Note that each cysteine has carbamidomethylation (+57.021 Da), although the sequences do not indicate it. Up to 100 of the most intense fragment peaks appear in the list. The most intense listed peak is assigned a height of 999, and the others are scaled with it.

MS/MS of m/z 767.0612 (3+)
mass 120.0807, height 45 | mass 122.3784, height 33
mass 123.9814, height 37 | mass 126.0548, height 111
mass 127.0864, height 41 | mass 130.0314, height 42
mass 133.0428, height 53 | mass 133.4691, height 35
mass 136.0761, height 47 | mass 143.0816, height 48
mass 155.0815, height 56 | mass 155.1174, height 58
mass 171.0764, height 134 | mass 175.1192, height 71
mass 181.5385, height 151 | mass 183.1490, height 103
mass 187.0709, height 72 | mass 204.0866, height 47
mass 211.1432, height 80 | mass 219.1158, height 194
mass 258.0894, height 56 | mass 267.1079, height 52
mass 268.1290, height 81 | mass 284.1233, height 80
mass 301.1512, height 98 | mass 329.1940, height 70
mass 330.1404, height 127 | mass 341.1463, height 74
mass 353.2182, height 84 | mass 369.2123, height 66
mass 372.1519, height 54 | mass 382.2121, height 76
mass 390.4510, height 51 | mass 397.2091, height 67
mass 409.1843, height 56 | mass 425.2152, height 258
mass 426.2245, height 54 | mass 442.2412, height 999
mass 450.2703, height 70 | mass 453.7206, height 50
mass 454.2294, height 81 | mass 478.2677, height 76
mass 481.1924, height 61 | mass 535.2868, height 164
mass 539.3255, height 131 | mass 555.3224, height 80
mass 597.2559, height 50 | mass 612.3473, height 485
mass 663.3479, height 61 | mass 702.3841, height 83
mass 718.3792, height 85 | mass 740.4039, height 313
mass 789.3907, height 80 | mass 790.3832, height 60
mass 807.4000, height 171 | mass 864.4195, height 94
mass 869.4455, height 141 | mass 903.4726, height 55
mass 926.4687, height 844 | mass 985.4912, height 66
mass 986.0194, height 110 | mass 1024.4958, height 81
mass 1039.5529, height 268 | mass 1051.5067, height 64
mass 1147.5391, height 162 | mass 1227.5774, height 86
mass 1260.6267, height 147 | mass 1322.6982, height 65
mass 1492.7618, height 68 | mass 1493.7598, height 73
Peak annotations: 175.12 y1, 329.19 y3, 442.24 y4, 555.32 y5, 612.35 y6, 740.40 y7, 869.45 y8, 926.47 y9, 1039.55 y10, 1322.70 y13, 718.38 y14^2, 1492.76 y15, 330.14 b4, 597.26 b7, 807.40 b9, 864.42 b10, 1147.54 b13, 1260.63 b14, 425.22 y4-17, 426.22 y8-18^2, 409.18 b5-18, 789.39 b9-18, 127.09 int GP-28, 143.08 int P(+15.99)G-28, 155.08 int GP, 171.08 int P(+15.99)G, 183.15 int PI-28, 187.07 int GE, 211.14 int PI, 268.13 int GPP(+15.99), 284.12 int GP(+15.99)P(+15.99), 341.15 int GP(+15.99)P(+15.99)G, 372.15 int GEQG, 397.21 int IGP(+15.99)P(+15.99), 478.27 int PP(+15.99)GPI, 535.29 int PP(+15.99)GPIG, 1493.76 y15 13C
Candidates, best first:
* GSQGPP(+15.99)GPIGP(+15.99)P(+15.99)GLIGEQGIP(+15.99)GPR	fair
Precursor neutral mass: 2298.162 Da

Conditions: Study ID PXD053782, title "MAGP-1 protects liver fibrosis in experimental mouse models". Sample origin: Mus musculus. The study asks how loss of the microfibril protein MFAP-2 affects the extracellular matrix in fibrotic mouse liver. Livers from Mfap2 knockout mice and wild-type littermates, both given carbon tetrachloride (CCl4) for 8 weeks, were decellularized, and the insoluble matrisome of the scaffolds was compared by label-free proteomics. Liver decellularized with NaCl then SDS and acetone wash; reduced, alkylated, PNGase F deglycosylated, digested with Lys-C and trypsin, C18 desalted; nanoLC on C18 column, Orbitrap Eclipse with FAIMS, label-free DDA with HCD. Experimental condition: material: liver extracellular matrix scaffold; genotype: wild type (Mfap2+/+ littermate); treatment: carbon tetrachloride (CCl4) injection; time: 8 weeks of CCl4; extract: decellularized insoluble matrix, in-solution digest. Digested with trypsin. Fragmented by HCD.